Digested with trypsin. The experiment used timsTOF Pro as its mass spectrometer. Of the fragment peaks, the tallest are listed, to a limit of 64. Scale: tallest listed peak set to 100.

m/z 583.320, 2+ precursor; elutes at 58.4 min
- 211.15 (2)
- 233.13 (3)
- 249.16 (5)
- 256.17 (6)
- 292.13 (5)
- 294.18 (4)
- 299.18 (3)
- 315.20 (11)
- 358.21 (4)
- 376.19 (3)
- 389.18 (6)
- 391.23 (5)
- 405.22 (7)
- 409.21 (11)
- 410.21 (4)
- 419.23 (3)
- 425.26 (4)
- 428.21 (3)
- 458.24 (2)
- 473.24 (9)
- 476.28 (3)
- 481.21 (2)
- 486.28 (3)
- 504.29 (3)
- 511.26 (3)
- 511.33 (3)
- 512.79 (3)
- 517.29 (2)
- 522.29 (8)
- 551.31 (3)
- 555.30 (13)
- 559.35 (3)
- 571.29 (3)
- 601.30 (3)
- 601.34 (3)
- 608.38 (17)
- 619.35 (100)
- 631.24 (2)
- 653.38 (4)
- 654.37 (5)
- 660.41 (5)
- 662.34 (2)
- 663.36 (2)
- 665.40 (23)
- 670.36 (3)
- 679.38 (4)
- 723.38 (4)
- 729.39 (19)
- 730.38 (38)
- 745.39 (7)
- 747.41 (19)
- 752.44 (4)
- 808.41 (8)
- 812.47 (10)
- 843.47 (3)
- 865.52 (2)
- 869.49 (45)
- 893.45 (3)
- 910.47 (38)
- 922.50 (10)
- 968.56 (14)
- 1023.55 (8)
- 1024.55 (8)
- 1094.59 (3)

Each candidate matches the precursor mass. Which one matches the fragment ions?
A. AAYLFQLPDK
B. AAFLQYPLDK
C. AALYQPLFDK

Answer C: AALYQPLFDK. The b and y ion matches total 4 for A, 2 for B and 9 for C.

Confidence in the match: 99%
Peak assignments:
409.21	y3
522.29	y4
619.35	y5
747.41	y6
910.47	y7
1023.55	y8
1094.59	y9
256.17	b3
419.23	b4
504.29	y4-H2O
601.34	y5-H2O
729.39	y6-H2O
730.38	y6-NH3
893.45	y7-NH3
292.13	internal YQ
376.19	internal LFD
389.18	internal YQP
405.22	internal LYQ
473.24	internal PLFD
486.28	internal QPLF
1024.55	y8 13C